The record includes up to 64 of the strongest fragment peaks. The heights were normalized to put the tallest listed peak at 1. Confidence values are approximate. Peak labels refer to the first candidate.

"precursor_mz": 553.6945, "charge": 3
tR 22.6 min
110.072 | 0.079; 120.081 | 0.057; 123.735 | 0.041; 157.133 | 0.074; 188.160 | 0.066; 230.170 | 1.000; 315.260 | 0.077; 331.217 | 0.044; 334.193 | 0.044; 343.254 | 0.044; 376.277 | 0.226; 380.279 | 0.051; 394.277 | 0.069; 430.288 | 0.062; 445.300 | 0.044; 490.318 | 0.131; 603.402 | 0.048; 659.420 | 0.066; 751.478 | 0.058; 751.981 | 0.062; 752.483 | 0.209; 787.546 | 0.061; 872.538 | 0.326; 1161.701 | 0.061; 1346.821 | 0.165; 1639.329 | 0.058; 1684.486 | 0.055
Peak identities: 376.28 y1; 490.32 y2; 603.40 y3; 872.54 y6; 343.25 b1; 430.29 b2; 787.55 b3; 394.28 b3++; 315.26 a1; 230.17 whole tag
Possible identities:
1. [TMT6plex]-LSK[TMT6plex]PATLNK[TMT6plex]	near certain
Error: -5.0 ppm
Explained intensity: 62%
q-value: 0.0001
Precursor neutral mass: 1658.062 Da
Residues the ladder does not order: P4-T6

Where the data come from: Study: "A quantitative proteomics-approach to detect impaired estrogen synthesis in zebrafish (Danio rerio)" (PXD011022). Biological source: Danio rerio. Tissue homogenized in urea/thiourea/CHAPS/TEAB; TCEP reduction, iodoacetamide alkylation, overnight trypsin digestion; TMT-6plex labelling and pooling; nanoLC gradient 5–95% acetonitrile, data-dependent acquisition on Q Exactive. Sample conditions: material: liver; time: 21 days exposure. The digestion used trypsin. Measured on Q Exactive.